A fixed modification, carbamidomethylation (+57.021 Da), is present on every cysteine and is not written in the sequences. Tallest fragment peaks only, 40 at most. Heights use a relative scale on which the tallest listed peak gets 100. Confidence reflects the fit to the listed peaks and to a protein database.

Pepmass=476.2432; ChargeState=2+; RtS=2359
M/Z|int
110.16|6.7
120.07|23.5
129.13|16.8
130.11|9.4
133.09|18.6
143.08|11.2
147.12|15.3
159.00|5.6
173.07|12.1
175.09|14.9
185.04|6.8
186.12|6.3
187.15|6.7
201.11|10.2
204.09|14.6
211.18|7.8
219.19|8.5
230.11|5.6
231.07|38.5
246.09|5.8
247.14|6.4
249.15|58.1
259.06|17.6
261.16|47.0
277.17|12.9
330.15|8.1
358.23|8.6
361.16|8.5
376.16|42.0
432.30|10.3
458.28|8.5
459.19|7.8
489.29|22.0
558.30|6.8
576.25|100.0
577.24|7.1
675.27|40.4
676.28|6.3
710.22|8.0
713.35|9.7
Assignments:
* 147.12 = y1
* 204.09 = y2
* 261.16 = y3
* 489.29 = y5
* 576.25 = y6
* 675.27 = y7
* 277.17 = b2
* 129.13 = y1-H2O
* 187.15 = y2-NH3
* 259.06 = b2-H2O
* 249.15 = a2
* 358.23 = b3-H2O or y4-H2O
* 376.16 = y4 or b3
* 120.07 = imm(F)
* 577.24 = y6 13C
* 676.28 = y7 13C
Proposed sequence: EFVSLDGGK
Reliability: 0.99
Other possibilities: none close
Explained intensity: 64%; Backbone bonds with an ion: 6 of 8; Organism: Salmonella phage; Stretches of unproven order: E1-F2, L5-D6

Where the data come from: Sampled organism(s): Salmonella phage SPN3US. Sample details: material: cells; medium: M9CA medium with glucose. The peptides come from proteins digested with trypsin. Spectrometer: Orbitrap Fusion Lumos. Fragment masses are of low resolution, good to about 0.5 m/z.